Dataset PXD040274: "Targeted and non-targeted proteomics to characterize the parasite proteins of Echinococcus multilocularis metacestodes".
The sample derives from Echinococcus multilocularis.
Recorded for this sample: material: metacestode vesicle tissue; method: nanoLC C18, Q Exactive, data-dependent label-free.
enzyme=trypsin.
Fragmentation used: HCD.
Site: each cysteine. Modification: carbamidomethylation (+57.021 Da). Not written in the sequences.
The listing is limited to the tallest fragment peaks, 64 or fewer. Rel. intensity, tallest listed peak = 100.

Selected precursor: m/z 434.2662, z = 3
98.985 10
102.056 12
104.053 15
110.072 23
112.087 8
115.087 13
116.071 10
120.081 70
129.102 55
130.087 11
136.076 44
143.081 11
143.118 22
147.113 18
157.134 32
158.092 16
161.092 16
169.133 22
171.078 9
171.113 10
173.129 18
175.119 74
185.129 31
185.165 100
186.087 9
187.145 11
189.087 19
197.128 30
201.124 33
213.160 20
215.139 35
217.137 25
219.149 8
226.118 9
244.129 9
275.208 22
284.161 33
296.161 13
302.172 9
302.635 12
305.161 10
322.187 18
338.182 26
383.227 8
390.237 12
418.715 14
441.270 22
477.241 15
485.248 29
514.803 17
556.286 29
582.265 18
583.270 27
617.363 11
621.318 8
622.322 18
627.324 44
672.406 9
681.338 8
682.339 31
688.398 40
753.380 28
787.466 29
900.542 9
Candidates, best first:
1. VITSLVANIDKK (99%)
Molecular formula: C58H105N15O18
Error: +0.4 ppm
Bond coverage: 7 of 11
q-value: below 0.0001
Protein match: Exocyst complex component 7 (EmuJ_000685800, A0A068Y494)
Species: Echinococcus multilocularis
Measured neutral mass: 1299.777 Da
Peak annotations:
129.102,y_1-H2O
130.087,y_1-NH3
147.113,y_1
185.165,a_2
213.160,b_2
275.208,y_2
383.227,b_4-H2O
390.237,y_3
617.363,y_5
688.398,y_6
787.466,y_7